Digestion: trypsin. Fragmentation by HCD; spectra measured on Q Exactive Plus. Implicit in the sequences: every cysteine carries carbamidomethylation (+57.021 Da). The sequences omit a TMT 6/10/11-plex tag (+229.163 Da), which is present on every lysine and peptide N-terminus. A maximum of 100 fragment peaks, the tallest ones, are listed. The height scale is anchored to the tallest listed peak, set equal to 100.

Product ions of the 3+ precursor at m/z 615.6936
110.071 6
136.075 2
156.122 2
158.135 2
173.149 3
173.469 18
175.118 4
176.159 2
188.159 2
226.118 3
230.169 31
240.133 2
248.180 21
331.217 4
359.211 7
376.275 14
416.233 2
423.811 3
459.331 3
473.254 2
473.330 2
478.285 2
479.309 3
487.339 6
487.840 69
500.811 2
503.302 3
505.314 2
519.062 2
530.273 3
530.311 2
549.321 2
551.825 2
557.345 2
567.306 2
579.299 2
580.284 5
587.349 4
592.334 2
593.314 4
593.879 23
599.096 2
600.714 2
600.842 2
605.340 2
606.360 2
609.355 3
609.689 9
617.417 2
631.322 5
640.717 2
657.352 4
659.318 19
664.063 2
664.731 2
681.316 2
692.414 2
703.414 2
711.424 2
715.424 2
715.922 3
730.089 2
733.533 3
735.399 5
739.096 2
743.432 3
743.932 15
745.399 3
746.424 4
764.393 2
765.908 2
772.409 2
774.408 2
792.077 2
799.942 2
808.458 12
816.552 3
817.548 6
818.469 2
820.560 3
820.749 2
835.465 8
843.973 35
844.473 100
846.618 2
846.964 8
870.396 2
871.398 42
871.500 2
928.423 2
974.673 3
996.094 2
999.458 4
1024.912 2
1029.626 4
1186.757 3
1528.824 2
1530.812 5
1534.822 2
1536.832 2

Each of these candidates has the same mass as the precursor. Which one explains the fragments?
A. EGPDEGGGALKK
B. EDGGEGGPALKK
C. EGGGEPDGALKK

C fits best.

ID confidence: secure, 99%
Fragment annotation: {"376.275": "y1", "733.533": "y2", "846.618": "y3", "423.811": "y3²⁺", "459.331": "y4²⁺", "974.673": "y5", "487.840": "y5²⁺", "1186.757": "y7", "593.879": "y7²⁺", "715.424": "y10²⁺", "743.932": "y11²⁺", "359.211": "b1", "416.233": "b2", "473.254": "b3", "530.273": "b4", "659.318": "b5", "871.398": "b7", "928.423": "b8", "999.458": "b9", "735.399": "b11²⁺", "331.217": "a1", "631.322": "a5", "609.689": "p-H2O³⁺", "230.169": "intact tag", "715.922": "y10²⁺ iso1"}